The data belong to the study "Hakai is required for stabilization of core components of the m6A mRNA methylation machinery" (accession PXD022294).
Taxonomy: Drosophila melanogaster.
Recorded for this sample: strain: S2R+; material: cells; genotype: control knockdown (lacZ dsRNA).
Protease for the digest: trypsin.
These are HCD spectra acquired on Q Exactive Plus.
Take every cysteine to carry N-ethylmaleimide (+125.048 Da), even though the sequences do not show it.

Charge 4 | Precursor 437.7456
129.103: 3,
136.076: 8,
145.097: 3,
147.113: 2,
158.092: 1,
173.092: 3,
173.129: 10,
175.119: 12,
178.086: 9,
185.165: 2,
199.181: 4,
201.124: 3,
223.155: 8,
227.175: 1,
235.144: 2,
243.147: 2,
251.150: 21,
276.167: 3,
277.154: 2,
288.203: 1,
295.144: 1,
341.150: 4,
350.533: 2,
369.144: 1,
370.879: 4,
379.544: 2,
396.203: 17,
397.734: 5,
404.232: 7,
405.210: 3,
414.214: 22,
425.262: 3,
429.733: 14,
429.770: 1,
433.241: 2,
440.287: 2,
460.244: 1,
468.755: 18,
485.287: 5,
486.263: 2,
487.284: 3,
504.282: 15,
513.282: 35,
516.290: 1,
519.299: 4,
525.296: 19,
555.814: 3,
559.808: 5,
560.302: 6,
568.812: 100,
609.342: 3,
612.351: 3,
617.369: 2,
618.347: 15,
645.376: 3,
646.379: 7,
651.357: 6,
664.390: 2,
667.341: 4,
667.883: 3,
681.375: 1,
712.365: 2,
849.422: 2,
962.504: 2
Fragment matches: 175.119 = y1; 288.203 = y2; 425.262 = y3; 651.357 = y5; 404.232 = y6(2+); 468.755 = y7(2+); 525.296 = y8(2+); 350.533 = y8(3+); 568.812 = y9(2+); 379.544 = y9(3+); 618.347 = y10(2+); 667.883 = y11(2+); 251.150 = b2; 414.214 = b3; 513.282 = b4; 612.351 = b5; 158.092 = y1-NH3; 460.244 = y7-NH3(2+); 516.290 = y8-H2O(2+); 559.808 = y9-H2O(2+); 560.302 = y9-NH3(2+); 609.342 = y10-H2O(2+); 396.203 = b3-H2O; 681.375 = b6-H2O; 397.734 = b7-H2O(2+); 223.155 = a2; 485.287 = a4; 433.241 = p-H2O(4+); 173.129 = SL-CO internal; 201.124 = SL internal; 277.154 = LY internal; 136.076 = immonium Y
Proposed sequence: HLYVVSLERPEHIR
Confidence in the match: 0.99
Modified residues: none
Chemical formula: C79H126N24O21
Precursor mass error: +0.2 ppm
Measured neutral mass: 1746.953 Da
Residues whose order the peaks leave open: H1-L2, P10-E11